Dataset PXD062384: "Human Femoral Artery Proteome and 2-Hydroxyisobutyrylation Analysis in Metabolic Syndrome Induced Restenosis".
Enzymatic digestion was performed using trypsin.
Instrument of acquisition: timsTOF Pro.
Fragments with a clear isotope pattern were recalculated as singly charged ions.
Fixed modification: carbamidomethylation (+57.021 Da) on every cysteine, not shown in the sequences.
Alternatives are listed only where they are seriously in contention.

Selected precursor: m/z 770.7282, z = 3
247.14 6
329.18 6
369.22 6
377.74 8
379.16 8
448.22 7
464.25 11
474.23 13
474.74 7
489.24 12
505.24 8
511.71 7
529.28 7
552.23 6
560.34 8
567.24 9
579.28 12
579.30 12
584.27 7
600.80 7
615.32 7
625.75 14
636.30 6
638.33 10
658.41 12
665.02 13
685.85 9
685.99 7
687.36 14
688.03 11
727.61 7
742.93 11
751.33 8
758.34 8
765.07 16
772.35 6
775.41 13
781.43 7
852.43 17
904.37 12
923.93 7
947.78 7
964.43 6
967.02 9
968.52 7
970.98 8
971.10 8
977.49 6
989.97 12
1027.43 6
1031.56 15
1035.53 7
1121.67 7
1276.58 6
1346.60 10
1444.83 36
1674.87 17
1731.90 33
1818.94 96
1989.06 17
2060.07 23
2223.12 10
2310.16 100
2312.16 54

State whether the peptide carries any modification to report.
Negative.

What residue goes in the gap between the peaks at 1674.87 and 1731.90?
The distance between the peaks is 57.03, which fits the residue mass of glycine (G), 57.02.

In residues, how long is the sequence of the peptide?
Residue count: 23.

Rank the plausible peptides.
SYAGLSGDDPDLGPAHVVTVIAR
Confidence: confident, 99%

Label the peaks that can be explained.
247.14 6 ?
329.18 6 int(AGLS)
369.22 6 ?
377.74 8 ?
379.16 8 b4
448.22 7 ?
464.25 11 ?
474.23 13 b5-H2O
474.74 7 ?
489.24 12 ?
505.24 8 ?
511.71 7 ?
529.28 7 ?
552.23 6 ?
560.34 8 y11²⁺
567.24 9 ?
579.28 12 b6
579.30 12 ?
584.27 7 ?
600.80 7 ?
615.32 7 ?
625.75 14 ?
636.30 6 b7
638.33 10 ?
658.41 12 y6
665.02 13 ?
685.85 9 ?
685.99 7 ?
687.36 14 y21³⁺
688.03 11 ?
727.61 7 ?
742.93 11 ?
751.33 8 b8
758.34 8 ?
765.07 16 ?
772.35 6 ?
775.41 13 ?
781.43 7 ?
852.43 17 ?
904.37 12 ?
923.93 7 ?
947.78 7 ?
964.43 6 ?
967.02 9 ?
968.52 7 ?
970.98 8 ?
971.10 8 ?
977.49 6 ?
989.97 12 ?
1027.43 6 ?
1031.56 15 ?
1035.53 7 ?
1121.67 7 ?
1276.58 6 ?
1346.60 10 ?
1444.83 36 y14
1674.87 17 y16
1731.90 33 y17
1818.94 96 y18
1989.06 17 y20
2060.07 23 y21
2223.12 10 y22
2310.16 100 parent
2312.16 54 ?